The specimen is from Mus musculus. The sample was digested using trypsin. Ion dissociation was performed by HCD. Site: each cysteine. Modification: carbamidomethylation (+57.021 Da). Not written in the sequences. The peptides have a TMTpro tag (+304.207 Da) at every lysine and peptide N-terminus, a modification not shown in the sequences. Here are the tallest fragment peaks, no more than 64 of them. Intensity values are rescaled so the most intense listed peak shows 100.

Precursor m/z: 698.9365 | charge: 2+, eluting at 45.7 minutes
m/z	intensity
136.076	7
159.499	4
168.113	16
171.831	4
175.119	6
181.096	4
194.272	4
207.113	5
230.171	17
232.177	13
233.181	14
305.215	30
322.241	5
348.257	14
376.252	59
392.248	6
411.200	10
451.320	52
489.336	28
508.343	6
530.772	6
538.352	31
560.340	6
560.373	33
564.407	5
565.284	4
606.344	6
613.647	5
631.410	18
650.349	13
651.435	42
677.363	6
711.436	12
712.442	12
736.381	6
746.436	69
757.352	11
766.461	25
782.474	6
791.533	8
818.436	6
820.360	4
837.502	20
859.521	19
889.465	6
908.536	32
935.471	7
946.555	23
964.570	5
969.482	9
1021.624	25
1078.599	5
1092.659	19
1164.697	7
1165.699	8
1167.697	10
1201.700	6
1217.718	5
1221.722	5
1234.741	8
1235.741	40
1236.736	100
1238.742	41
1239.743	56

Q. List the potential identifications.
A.
* AIAADLSK - 0.99

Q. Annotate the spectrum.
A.
y1	451.320
y2	538.352
y3	651.435
y4	766.461
y5	837.502
y6	908.536
y7	1021.624
b1	376.252
b2	489.336
b3	560.373
b4	631.410
b5	746.436
b6	859.521
b7	946.555
a1	348.257
cleaved tag	305.215

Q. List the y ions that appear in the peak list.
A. y1, y2, y3, y4, y5, y6 and y7.

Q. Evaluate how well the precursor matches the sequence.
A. Theory gives m/z 698.9364; the error is then +0.1 ppm.

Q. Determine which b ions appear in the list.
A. b1, b2, b3, b4, b5, b6 and b7.